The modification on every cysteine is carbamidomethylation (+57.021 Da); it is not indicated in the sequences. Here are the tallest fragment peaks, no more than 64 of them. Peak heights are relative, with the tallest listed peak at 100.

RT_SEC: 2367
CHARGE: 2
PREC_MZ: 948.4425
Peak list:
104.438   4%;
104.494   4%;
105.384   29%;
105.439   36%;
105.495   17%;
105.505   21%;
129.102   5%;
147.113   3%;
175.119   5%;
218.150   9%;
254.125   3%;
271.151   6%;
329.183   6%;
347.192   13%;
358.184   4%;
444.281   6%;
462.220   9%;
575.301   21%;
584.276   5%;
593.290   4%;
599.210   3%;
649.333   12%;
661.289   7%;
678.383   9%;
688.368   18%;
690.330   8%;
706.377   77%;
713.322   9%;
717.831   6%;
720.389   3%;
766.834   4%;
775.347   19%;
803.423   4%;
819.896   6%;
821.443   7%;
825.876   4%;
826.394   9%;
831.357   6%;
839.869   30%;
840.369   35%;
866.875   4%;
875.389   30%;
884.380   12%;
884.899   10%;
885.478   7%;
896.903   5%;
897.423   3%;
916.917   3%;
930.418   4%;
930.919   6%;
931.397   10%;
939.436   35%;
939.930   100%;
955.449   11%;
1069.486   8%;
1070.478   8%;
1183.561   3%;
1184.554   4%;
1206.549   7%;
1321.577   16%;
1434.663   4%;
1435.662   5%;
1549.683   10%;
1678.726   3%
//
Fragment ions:
147.113	y1
218.150	y2
347.192	y3
462.220	y4
575.301	y5
690.330	y6
1070.478	y9
1183.561	y10
271.151	b2
358.184	b3
584.276	b5
713.322	b6
826.394	b7
955.449	b8
1069.486	b9
1206.549	b10
1321.577	b11
661.289	b11^2
1434.663	b12
717.831	b12^2
1549.683	b13
775.347	b13^2
1678.726	b14
839.869	b14^2
875.389	b15^2
129.102	y1-18
329.183	y3-18
254.125	b2-17
766.834	b13-17^2
831.357	b14-17^2
866.875	b15-17^2
939.436	p-18^2
939.930	p-17^2
840.369	b14^2 isotope
1435.662	b12 isotope
Best candidate: NRSPEEIENHDLDEAK, probability 0.99
Modifications: none
Molecular formula: C77H122N24O32
Precursor error: +2.5 ppm
Explained intensity: 58%
Backbone bonds with an ion: 13 of 15
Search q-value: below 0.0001
Measured neutral mass: 1894.870 Da
Residues the ladder does not order: N1-R2, P4-E5

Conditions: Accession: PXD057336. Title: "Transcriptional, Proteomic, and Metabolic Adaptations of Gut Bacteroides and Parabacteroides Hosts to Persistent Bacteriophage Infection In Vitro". Proteins were subjected to digestion with trypsin. Fragmentation: HCD; instrument: Orbitrap Exploris 480.